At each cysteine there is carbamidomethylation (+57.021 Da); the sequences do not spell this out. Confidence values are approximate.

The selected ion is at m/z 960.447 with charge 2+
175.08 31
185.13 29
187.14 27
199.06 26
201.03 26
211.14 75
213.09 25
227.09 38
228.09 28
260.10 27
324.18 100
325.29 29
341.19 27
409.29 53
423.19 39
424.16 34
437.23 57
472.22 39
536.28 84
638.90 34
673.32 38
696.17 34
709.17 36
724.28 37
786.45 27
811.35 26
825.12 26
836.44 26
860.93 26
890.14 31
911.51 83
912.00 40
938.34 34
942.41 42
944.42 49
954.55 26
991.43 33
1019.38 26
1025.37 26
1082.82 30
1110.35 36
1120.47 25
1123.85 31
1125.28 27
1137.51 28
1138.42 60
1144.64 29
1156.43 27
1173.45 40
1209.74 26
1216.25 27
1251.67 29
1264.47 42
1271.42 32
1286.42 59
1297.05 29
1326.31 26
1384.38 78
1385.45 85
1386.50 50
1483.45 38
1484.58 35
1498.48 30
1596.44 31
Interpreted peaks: 260.10 [y2+ +LK], 472.22 [y4+ +PD], 696.17 [y6+ +GS[Phospho]], 811.35 [y7+ +D], 1156.43 [y10+ +DDD], 1271.42 [y11+ +D], 1384.38 [y12+ +I], 1483.45 [y13+ +V], 1596.44 [y14+ +I], 211.14 [b2+ +LP], 324.18 [b3+ +L], 437.23 [b4+ +I], 536.28 [b5+ +V], 1173.45 [y11-H3PO4+], 1286.42 [y12-H3PO4+], 1385.45 [y13-H3PO4+], 409.29 [a4+], 911.51 [parent-H3PO4++], 1386.50 [y13-H3PO4+ 13C], 1484.58 [y13+ 13C]
Candidate: LPLIVIDDDDDGS[Phospho]PDLK (near certain)
PTMs: phosphorylation on S13
Formula: C80H131N18O34P
Calculated monoisotopic mass: 1918.8813 Da
Explained intensity: 43%
Bond coverage: 10 of 16
Source protein: Germ cell nuclear acidic protein (Gcna, A0A1D9BZF0)
Location: 106-122
Organism: Mus musculus
Neutral mass: 1918.879 Da

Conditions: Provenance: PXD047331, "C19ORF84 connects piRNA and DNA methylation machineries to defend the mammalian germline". Material from Mus musculus was analysed. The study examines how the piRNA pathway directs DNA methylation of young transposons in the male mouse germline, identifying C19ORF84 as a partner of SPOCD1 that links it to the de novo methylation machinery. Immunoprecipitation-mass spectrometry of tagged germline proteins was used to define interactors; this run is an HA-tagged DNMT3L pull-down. Proteins were cut into peptides with trypsin. The mass spectrometer used was Orbitrap Fusion Lumos, with HCD as the fragmentation method. Low-resolution MS/MS; allow 0.5 m/z on fragment masses.